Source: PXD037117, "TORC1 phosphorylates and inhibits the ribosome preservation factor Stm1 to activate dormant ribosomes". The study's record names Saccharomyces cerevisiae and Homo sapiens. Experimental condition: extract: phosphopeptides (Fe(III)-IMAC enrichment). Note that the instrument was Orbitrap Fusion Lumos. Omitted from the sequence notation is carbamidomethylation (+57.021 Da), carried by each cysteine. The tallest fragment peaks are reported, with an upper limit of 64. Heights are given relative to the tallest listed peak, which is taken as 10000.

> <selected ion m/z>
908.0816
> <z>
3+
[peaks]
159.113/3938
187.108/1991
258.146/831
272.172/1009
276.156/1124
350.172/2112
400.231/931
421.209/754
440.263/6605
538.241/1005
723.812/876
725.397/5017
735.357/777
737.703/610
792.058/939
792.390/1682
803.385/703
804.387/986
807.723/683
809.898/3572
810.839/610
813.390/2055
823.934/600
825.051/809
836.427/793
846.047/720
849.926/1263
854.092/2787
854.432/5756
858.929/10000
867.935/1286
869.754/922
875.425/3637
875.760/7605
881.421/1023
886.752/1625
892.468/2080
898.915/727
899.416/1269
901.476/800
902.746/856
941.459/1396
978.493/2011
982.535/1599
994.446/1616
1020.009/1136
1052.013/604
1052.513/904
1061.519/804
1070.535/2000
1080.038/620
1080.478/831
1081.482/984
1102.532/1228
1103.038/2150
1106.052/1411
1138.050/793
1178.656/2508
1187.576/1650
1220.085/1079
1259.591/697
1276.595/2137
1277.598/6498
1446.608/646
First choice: SVYATM(ox)GDHENRS(ph)PVKEPVEQPR [99%]
PTMs: oxidation on M6 and phosphorylation on S13; Error: +0.4 ppm; Intensity explained: 45%; Backbone bonds with an ion: 10 of 22; Observed mass: 2721.223 Da
Peak labels: 272.17 y2; 400.23 y3; 725.40 y6; 854.43 y7; 982.54 y8; 1178.66 y10; 941.46 y15²⁺; 846.05 y21³⁺; 187.11 b2; 350.17 b3; 421.21 b4; 836.43 y7-H2O; 823.93 y14-H3PO4²⁺; 892.47 y15-H3PO4²⁺; 978.49 y17-H3PO4²⁺; 1052.01 y18-H3PO4²⁺; 1102.53 y19-H3PO4²⁺; 1138.05 y20-H3PO4²⁺; 1446.61 b13-H3PO4; 723.81 b13-H3PO4²⁺; 159.11 a2; 875.43 precursor-H3PO4³⁺; 886.75 precursor-CH4SO³⁺; 875.76 precursor-H3PO4³⁺ M+1; 1052.51 y18-H3PO4²⁺ M+1; 1103.04 y19-H3PO4²⁺ M+1